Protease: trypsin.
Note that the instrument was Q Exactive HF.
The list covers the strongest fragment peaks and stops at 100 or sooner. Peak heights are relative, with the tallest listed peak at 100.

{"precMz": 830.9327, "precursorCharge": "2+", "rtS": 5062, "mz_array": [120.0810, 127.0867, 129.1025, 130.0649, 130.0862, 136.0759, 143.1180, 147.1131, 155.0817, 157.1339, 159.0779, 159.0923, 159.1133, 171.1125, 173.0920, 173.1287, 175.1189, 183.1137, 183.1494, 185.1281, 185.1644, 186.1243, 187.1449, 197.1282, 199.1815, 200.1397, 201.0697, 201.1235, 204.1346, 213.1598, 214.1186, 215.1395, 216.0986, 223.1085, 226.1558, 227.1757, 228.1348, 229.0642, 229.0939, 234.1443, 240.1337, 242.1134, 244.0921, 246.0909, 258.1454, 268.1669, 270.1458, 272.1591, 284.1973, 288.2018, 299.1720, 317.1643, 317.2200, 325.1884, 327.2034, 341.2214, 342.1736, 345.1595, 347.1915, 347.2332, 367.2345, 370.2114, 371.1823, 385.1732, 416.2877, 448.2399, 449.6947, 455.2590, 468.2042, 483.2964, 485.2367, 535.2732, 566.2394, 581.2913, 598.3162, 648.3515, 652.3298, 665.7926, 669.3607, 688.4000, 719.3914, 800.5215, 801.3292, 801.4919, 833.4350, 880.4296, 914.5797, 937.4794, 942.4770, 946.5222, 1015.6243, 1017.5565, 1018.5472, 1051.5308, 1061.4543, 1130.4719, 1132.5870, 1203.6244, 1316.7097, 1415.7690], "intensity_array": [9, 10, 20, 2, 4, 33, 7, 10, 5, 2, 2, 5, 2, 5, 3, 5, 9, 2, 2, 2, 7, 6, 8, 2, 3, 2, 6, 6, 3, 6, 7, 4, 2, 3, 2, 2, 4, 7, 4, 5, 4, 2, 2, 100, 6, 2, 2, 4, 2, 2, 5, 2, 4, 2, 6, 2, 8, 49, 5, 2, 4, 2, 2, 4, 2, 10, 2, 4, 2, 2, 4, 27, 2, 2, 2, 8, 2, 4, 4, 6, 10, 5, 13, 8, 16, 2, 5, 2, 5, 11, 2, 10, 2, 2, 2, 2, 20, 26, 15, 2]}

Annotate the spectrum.
y1 at 147.1131, y3 at 347.1915, y4 at 448.2399, y5 at 535.2732, y6 at 648.3515, y7 at 719.3914, y8 at 833.4350, y9 at 946.5222, y10 at 1017.5565, y11 at 1132.5870, y12 at 1203.6244, y13 at 1316.7097, y14 at 1415.7690, b2 at 246.0909, b3 at 345.1595, b9 at 942.4770, y1-H2O at 129.1025, y1-NH3 at 130.0862, y2-H2O at 258.1454, b2-NH3 at 229.0642, a3 at 317.1643, int. TA-H2O at 155.0817, int. LA-CO at 157.1339, int. TA at 173.0920, int. IS-CO at 173.1287, int. IS-H2O at 183.1137, int. LA at 185.1281, int. VL-CO at 185.1644, int. NV-CO at 186.1243, int. LN-CO at 200.1397, int. IS at 201.1235, int. VL at 213.1598, int. NV at 214.1186, int. LN at 228.1348, int. AIS at 272.1591, int. VLA at 284.1973, int. ALN at 299.1720, int. NVL at 327.2034, int. ALNA at 370.2114

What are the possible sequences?
MNVLADALNAISTAEK - 0.99

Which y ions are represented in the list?
y1, y3, y4, y5, y6, y7, y8, y9, y10, y11, y12, y13 and y14.

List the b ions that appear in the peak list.
b2, b3 and b9.

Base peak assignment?
m/z 246.0909 corresponds to b2, i.e. the first 2 residues (MN), charge 1+.

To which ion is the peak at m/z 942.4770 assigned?
At m/z 942.4770: b9, corresponding to the first 9 residues (MNVLADALN), charge 1+.